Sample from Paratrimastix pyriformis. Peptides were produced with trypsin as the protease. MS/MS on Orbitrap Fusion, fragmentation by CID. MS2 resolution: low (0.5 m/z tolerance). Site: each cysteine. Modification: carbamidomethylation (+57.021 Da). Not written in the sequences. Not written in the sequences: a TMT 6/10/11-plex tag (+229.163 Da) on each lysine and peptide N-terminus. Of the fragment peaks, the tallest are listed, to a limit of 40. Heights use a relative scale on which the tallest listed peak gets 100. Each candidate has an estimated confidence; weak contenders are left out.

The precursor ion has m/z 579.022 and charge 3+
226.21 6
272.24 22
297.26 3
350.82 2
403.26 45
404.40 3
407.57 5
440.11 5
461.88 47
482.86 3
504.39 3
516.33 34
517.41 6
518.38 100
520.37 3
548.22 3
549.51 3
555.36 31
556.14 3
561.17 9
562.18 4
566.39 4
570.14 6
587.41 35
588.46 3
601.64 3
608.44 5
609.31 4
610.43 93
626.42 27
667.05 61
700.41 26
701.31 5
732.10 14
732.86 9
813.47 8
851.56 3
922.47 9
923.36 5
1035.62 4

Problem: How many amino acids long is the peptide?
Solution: It contains 14 residues.

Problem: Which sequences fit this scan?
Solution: PLSVPQAIIALMPR (almost certain)

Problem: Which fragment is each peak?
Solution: 272.24 y2, 350.82 y6^2+, 403.26 y3, 404.40 y3 isotope, 461.88 b7^2+, 516.33 y4, 517.41 y4 isotope, 518.38 b8^2+, 555.36 y10^2+, 587.41 y5, 588.46 y5 isotope, 608.44 b4-H2O, 610.43 b10^2+, 626.42 b4, 667.05 b11^2+, 700.41 y6, 701.31 y6 isotope, 813.47 y7, 851.56 b6, 922.47 b7, 923.36 b7 isotope, 1035.62 b8

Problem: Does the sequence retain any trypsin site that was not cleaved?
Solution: The peptide contains none.

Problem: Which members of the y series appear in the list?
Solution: y2, y3, y4, y5, y6, y7 and y10.

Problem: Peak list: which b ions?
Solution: b4, b6, b7, b8, b10 and b11.

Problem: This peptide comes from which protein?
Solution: ornithine carbamoyltransferase (PAPYR_676, M4QW99), residues 219 to 232.